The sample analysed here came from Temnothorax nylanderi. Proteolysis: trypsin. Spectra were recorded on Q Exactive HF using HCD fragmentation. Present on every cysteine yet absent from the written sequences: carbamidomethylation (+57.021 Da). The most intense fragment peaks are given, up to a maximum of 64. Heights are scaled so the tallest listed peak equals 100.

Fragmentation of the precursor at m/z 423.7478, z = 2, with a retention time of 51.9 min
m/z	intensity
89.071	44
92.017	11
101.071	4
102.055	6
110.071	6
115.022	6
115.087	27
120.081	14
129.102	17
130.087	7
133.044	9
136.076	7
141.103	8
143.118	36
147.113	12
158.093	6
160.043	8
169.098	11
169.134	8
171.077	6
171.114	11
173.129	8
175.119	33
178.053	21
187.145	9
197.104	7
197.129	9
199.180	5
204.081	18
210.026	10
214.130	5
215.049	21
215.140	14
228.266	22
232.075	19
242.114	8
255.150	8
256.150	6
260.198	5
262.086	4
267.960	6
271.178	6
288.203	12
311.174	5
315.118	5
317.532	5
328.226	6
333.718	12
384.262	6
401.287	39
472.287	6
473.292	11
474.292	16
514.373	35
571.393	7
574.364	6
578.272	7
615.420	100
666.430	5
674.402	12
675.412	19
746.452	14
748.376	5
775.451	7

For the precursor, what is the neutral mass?
(m/z − 1.00728) × 2 = 845.481 Da.

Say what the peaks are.
* 175.119 = y_1
* 288.203 = y_2
* 401.287 = y_3
* 514.373 = y_4
* 615.420 = y_5
* 775.451 = y_6
* 232.075 = b_2
* 158.093 = y_1-17
* 271.178 = y_2-17
* 384.262 = y_3-17
* 204.081 = a_2
* 328.226 = int TII
* 133.044 = imm. C(cam)

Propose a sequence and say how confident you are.
ACTIILR
Posterior probability: 99%
Other contenders: n/a

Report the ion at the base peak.
That peak, m/z 615.420, is y_5: the last 5 residues (TIILR), charge 1+.

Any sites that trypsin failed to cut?
Zero.

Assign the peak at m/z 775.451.
The peak at m/z 775.451 belongs to y_6, i.e. the last 6 residues (CTIILR), charge 1+.

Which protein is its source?
T-complex protein 1 subunit gamma (LOC112453251, A0A6J1PKC8, Temnothorax curvispinosus), residues 374 to 380 (other genes whose proteins hold it: 1).